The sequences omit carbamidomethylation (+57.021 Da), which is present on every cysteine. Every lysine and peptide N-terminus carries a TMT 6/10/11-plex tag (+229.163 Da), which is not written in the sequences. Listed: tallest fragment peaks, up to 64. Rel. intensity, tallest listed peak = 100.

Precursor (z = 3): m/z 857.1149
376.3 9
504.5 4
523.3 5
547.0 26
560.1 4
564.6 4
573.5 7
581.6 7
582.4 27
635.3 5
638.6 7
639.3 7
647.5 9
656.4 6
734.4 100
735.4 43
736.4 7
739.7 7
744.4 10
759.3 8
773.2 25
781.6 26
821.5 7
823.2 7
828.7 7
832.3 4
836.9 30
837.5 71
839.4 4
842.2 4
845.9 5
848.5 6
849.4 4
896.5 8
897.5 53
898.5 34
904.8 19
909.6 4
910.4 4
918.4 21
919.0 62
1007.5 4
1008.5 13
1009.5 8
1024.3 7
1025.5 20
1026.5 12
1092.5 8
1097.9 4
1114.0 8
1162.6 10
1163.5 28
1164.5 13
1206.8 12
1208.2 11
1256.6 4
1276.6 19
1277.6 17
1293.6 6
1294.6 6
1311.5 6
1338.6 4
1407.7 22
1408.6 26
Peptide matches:
* NYQTLNEAIMHQYPNFK [0.99]
Modifications: only the fixed ones; Monoisotopic mass: 2568.3201 Da; Mass error: +1.1 ppm; Intensity explained: 61%; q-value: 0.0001; Protein: Serine protease FAM111B (FAM111B, Q6SJ93); Protein's organism: Homo sapiens; Observed mass: 2568.323 Da
Assigned peaks:
376.3 9 y1
504.5 4 none
523.3 5 y2
547.0 26 b7 2+
560.1 4 none
564.6 4 none
573.5 7 none
581.6 7 none
582.4 27 b8 2+
635.3 5 b3
638.6 7 none
639.3 7 none
647.5 9 y8 2+
656.4 6 none
734.4 100 y4
735.4 43 y4 iso1
736.4 7 none
739.7 7 none
744.4 10 none
759.3 8 none
773.2 25 b11 2+
781.6 26 none
821.5 7 a5
823.2 7 none
828.7 7 none
832.3 4 b5-NH3
836.9 30 b12 2+
837.5 71 none
839.4 4 none
842.2 4 none
845.9 5 none
848.5 6 none
849.4 4 none
896.5 8 none
897.5 53 y5
898.5 34 y5 iso1
904.8 19 none
909.6 4 none
910.4 4 none
918.4 21 b13 2+
919.0 62 none
1007.5 4 y6-H2O
1008.5 13 y6-NH3
1009.5 8 y6-NH3 iso1
1024.3 7 none
1025.5 20 y6
1026.5 12 y6 iso1
1092.5 8 b7
1097.9 4 none
1114.0 8 y16 2+
1162.6 10 y7
1163.5 28 b8
1164.5 13 b8 iso1
1206.8 12 none
1208.2 11 none
1256.6 4 none
1276.6 19 b9
1277.6 17 b9 iso1
1293.6 6 y8
1294.6 6 y8 iso1
1311.5 6 none
1338.6 4 none
1407.7 22 b10
1408.6 26 none

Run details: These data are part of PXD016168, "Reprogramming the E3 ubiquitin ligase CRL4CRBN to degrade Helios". Species sampled: Homo sapiens. Proteins were proteolysed with trypsin. The mass spectrometer used was Orbitrap Fusion Lumos, with CID as the fragmentation method. The fragment scans are low resolution (about ±0.5 m/z).